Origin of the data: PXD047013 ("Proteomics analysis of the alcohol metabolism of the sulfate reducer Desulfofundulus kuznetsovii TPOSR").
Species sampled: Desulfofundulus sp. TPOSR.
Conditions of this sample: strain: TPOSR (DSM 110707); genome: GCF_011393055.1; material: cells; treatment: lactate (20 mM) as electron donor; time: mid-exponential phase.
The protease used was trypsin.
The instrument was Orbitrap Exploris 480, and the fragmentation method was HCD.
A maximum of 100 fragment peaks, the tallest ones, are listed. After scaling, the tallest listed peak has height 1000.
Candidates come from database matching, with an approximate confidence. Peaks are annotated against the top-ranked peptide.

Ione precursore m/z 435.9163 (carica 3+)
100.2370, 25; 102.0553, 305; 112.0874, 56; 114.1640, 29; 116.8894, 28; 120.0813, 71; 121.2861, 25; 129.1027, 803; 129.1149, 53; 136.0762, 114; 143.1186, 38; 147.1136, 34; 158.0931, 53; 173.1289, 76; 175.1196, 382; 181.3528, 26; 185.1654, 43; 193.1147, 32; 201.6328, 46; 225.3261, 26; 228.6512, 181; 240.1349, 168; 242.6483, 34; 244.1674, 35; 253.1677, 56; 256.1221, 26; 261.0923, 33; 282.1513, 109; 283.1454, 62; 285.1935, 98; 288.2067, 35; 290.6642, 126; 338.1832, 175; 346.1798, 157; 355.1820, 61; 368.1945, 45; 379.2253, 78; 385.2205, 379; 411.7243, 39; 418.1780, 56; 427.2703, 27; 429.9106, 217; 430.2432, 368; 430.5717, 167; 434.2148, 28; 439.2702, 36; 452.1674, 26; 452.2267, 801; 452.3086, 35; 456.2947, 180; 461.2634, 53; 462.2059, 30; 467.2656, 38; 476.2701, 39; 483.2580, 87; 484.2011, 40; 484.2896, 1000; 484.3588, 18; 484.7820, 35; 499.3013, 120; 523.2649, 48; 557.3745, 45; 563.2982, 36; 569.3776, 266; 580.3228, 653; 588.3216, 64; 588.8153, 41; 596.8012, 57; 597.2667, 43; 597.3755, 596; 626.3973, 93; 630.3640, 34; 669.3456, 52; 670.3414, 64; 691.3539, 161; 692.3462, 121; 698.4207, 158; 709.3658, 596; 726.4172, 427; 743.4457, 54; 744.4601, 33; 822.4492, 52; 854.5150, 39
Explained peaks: {"y1": 175.1196, "y2": 338.1832, "y3": 452.2267, "y4": 580.3228, "y4^2": 290.6642, "y5": 709.3658, "y5^2": 355.1820, "y6": 822.4492, "y6^2": 411.7243, "y7^2": 461.2634, "b3": 385.2205, "b3^2": 193.1147, "b4": 484.2896, "b4^2": 242.6483, "b5": 597.3755, "b6": 726.4172, "b7": 854.5150, "b8^2": 484.7820, "y1-17": 158.0931, "y3-18": 434.2148, "y4-17": 563.2982, "y4-17^2": 282.1513, "y5-18": 691.3539, "y5-18^2": 346.1798, "b2-17": 253.1677, "b3-17": 368.1945, "b4-17": 467.2656, "b8-17^2": 476.2701, "a4": 456.2947, "a5": 569.3776, "a6": 698.4207, "parent-18^3": 429.9106, "parent-17^3": 430.2432, "immonium E": 102.0553, "immonium R-17": 112.0874, "immonium R": 129.1149, "immonium Y": 136.0762}
Candidates:
1. LRDVIEKNYR (very strong)
Elemental formula: C57H96N18O17; Precursor mass error: +5.3 ppm; Intensity explained: 70%; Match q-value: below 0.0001